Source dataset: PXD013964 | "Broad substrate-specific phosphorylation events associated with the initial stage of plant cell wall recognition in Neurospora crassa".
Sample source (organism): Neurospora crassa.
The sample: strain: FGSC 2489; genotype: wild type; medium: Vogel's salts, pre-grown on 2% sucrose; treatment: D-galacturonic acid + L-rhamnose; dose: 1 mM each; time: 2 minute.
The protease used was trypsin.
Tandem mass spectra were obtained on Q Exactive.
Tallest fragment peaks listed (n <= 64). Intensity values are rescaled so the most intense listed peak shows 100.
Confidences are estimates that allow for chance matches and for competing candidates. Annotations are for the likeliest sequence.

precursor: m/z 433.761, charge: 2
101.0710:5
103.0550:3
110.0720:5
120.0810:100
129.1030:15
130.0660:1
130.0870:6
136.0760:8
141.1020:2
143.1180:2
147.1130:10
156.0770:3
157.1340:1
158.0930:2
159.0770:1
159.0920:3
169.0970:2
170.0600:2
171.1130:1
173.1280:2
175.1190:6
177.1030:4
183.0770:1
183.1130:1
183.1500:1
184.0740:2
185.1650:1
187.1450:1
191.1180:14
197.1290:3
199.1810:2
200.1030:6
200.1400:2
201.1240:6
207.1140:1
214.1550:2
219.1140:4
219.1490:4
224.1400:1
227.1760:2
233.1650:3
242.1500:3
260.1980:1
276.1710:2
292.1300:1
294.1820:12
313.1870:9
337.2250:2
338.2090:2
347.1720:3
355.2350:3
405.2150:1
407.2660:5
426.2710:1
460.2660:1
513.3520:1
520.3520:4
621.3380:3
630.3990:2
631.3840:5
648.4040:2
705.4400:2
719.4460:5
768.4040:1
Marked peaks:
m/z 147.1130: y1
m/z 294.1820: y2
m/z 407.2660: y3
m/z 520.3520: y4
m/z 648.4040: y5
m/z 719.4460: y6
m/z 219.1140: b2
m/z 347.1720: b3
m/z 129.1030: y1-H2O
m/z 130.0870: y1-NH3
m/z 276.1710: y2-H2O
m/z 631.3840: y5-NH3
m/z 191.1180: a2
m/z 199.1810: internal LL-CO
m/z 200.1030: internal AQ
m/z 214.1550: internal QL-CO
m/z 227.1760: internal LL
m/z 242.1500: internal QL
m/z 313.1870: internal AQL
m/z 355.2350: internal QLL
m/z 426.2710: internal AQLL
m/z 101.0710: imm(Q)
m/z 120.0810: imm(F)
Assignment: FAQLLFK
P(correct): 0.99
Not ruled out: -
Modified residues: none | Elemental formula: C44H67N9O9 | Theoretical neutral mass: 865.5062 Da | Matched intensity: 70% | Measured neutral mass: 865.507 Da | Stretches of unproven order: none